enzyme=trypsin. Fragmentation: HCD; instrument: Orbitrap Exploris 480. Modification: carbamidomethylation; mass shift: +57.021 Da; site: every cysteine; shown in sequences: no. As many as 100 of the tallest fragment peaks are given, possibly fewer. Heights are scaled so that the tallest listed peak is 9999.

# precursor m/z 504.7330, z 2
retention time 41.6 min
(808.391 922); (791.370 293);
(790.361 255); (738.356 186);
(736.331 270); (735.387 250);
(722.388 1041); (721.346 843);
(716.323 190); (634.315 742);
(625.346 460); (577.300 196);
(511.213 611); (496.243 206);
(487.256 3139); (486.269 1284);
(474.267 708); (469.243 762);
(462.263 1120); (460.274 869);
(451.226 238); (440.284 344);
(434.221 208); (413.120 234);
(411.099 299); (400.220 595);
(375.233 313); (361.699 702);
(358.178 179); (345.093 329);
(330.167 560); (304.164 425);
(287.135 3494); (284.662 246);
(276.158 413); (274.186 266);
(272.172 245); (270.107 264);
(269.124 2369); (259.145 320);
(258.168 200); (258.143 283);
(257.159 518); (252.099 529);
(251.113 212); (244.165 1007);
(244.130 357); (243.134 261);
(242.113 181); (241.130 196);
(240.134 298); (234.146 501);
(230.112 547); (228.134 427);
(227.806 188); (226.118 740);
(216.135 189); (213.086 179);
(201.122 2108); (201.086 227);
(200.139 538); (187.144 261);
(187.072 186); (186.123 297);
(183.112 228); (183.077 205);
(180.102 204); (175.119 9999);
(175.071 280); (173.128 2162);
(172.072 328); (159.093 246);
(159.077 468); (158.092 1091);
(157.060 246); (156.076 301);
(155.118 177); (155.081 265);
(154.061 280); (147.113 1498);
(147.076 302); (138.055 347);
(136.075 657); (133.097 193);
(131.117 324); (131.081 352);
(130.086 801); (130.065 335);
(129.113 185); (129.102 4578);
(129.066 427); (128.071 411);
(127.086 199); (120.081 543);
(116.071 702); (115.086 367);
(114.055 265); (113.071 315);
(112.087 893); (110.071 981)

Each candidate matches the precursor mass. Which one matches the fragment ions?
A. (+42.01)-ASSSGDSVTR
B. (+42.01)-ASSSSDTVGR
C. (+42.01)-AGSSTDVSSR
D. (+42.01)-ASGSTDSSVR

A, that is, (+42.01)-ASSSGDSVTR.

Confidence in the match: 0.98
Peak identities:
ion	m/z
y1	175.119
y3	375.233
y4	462.263
y5	577.300
y6	634.315
y7	721.346
y8	808.391
b1	114.055
b2	201.086
y1-NH3	158.092
y8-H2O	790.361
b2-H2O	183.077
b3-H2O	270.107
Imm-R-NH3	112.087
Imm-R	129.113